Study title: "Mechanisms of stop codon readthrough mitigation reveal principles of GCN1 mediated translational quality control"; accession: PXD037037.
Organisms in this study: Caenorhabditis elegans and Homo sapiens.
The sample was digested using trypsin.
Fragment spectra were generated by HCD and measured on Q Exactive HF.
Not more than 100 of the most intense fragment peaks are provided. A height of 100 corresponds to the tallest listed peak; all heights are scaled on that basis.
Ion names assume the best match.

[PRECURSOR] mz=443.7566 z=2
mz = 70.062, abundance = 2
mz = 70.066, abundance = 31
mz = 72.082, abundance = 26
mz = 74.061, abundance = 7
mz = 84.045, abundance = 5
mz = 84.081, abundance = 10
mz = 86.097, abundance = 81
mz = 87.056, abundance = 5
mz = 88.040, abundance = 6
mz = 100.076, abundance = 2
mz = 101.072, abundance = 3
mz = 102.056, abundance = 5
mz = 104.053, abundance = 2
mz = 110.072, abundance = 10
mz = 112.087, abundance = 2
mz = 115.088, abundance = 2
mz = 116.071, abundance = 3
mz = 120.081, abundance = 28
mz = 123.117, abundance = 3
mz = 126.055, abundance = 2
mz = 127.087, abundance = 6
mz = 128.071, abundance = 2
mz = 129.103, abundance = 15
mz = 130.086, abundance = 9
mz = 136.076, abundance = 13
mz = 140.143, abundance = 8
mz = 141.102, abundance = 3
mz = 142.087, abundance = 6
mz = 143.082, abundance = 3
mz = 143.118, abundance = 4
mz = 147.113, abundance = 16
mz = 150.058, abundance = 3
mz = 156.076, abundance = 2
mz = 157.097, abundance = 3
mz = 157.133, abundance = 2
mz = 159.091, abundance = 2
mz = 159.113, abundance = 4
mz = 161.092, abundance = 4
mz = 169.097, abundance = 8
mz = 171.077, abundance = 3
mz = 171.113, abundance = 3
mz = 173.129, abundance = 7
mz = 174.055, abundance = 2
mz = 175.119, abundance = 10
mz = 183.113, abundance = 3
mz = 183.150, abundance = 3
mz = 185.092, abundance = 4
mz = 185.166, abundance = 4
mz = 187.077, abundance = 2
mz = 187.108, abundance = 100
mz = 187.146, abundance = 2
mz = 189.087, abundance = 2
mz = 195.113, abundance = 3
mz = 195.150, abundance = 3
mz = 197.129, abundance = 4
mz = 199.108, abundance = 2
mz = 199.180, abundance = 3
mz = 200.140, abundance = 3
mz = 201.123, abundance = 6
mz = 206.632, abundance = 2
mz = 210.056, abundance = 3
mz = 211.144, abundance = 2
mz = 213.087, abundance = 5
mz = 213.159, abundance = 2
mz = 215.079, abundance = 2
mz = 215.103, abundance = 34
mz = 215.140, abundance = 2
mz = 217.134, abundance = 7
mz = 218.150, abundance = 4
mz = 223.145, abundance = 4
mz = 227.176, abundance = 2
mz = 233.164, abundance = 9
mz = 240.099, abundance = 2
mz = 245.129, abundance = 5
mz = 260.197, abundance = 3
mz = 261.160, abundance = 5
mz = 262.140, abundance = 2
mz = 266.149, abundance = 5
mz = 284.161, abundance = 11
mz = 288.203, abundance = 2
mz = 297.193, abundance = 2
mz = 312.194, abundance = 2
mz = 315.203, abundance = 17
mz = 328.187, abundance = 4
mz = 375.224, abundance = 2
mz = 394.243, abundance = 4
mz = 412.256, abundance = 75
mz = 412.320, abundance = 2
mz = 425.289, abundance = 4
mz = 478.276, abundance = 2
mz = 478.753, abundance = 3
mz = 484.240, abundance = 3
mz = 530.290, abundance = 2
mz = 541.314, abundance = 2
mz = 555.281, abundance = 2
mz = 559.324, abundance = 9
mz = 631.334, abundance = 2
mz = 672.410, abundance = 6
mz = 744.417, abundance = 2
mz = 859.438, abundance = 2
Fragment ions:
m/z 147.113: y1+
m/z 218.150: y2+
m/z 315.203: y3+
m/z 412.256: y4+
m/z 206.632: y4++
m/z 559.324: y5+
m/z 672.410: y6+
m/z 215.103: b2+
m/z 328.187: b3+
m/z 129.103: y1-H2O+
m/z 130.086: y1-NH3+
m/z 200.140: y2-H2O+
m/z 201.123: y2-NH3+
m/z 297.193: y3-H2O+
m/z 394.243: y4-H2O+
m/z 88.040: a1+
m/z 187.108: a2+
m/z 141.102: internal PA-CO
m/z 169.097: internal PA
m/z 185.166: internal VL-CO
m/z 195.113: internal PP
m/z 213.159: internal VL
m/z 217.134: internal FP-CO
m/z 233.164: internal LF-CO
m/z 245.129: internal FP
m/z 261.160: internal LF
m/z 266.149: internal PPA
m/z 70.066: imm. P
m/z 72.082: imm. V
m/z 84.081: imm. K-NH3
m/z 86.097: imm. L/I
m/z 120.081: imm. F
Possible peptides: {"DVLFPPAK": "99%"}
Chemical formula: C43H67N9O11; Theoretical neutral mass: 885.4960 Da; Error: +3.0 ppm; Cleavages seen: 6 of 7; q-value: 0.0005; Protein's organism: Caenorhabditis elegans; Residues the ladder does not order: D1-V2